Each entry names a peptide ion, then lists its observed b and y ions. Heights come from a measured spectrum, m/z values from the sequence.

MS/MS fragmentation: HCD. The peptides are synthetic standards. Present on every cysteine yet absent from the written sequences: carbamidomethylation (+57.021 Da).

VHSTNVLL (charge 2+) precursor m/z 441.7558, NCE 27
(132.102 2189) <y(1)>
(237.135 633) <b(2)>
(245.186 1374) <y(2)>
(270.132 235) <b(5)++>
(319.666 242) <b(6)++>
(324.167 264) <b(3)>
(376.208 63) <b(7)++>
(425.214 102) <b(4)>
(539.257 4282) <b(5)>
(638.326 9999) <b(6)>
(751.410 1117) <b(7)>

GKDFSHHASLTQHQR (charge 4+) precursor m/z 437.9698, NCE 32
(175.119 1570) <y(1)>
(186.124 2654) <b(2)>
(220.622 2307) <y(3)++>
(284.651 285) <y(4)++>
(301.151 769) <b(3)>
(303.178 3625) <y(2)>
(335.175 1699) <y(5)++>
(336.659 300) <b(6)++>
(359.856 5136) <y(9)+++>
(391.717 583) <y(6)++>
(394.528 123) <b(11)+++>
(405.188 1000) <b(7)++>
(405.543 1377) <y(10)+++>
(434.553 1957) <y(11)+++>
(435.233 1726) <y(7)++>
(440.236 7421) <y(3)>
(440.707 676) <b(8)++>
(470.752 3110) <y(8)++>
(483.576 2785) <y(12)+++>
(484.223 1824) <b(9)++>
(521.919 9999) <y(13)+++>
(525.587 171) <b(14)+++>
(535.251 238) <b(5)>
(539.281 4394) <y(9)++>
(540.765 983) <b(10)++>
(568.295 3069) <y(4)>
(591.289 777) <b(11)++>
(607.810 767) <y(10)++>
(651.327 2138) <y(11)++>
(655.318 583) <b(12)++>
(669.343 2834) <y(5)>
(672.310 1551) <b(6)>
(782.427 394) <y(6)>
(869.459 1080) <y(7)>
(940.496 600) <y(8)>
(1077.555 156) <y(9)>

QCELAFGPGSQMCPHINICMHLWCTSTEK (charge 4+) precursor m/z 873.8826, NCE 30
(147.113 3347) <y(1)>
(289.096 1377) <b(2)>
(418.139 1323) <b(3)>
(725.313 2983) <y(6)>
(773.338 1157) <y(18)+++>
(896.393 6479) <y(22)+++>
(911.393 5278) <y(7)>
(915.401 9999) <y(23)+++>
(964.416 4506) <b(17)++>
(964.423 4506) <y(24)+++>
(965.442 4123) <y(15)++>
(1013.968 7861) <y(16)++>
(1024.477 3938) <y(8)>
(1093.984 3029) <y(17)++>
(1159.504 2213) <y(18)++>
(1161.536 3427) <y(9)>

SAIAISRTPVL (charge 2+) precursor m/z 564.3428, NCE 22
(132.102 1467) <y(1)>
(159.076 1113) <b(2)>
(231.170 90) <y(2)>
(272.160 5756) <b(3)>
(328.223 3105) <y(3)>
(343.198 6747) <b(4)>
(350.211 65) <b(7)++>
(393.248 293) <y(7)++>
(400.735 676) <b(8)++>
(428.766 343) <y(8)++>
(429.271 1257) <y(4)>
(449.261 1321) <b(9)++>
(456.282 2800) <b(5)>
(485.308 4423) <y(9)++>
(498.795 3259) <b(10)++>
(520.827 74) <y(10)++>
(543.314 588) <b(6)>
(585.372 1893) <y(5)>
(672.404 9999) <y(6)>
(699.415 1440) <b(7)>
(785.488 7529) <y(7)>
(800.462 4167) <b(8)>
(856.525 9613) <y(8)>
(969.609 878) <y(9)>
(996.584 2018) <b(10)>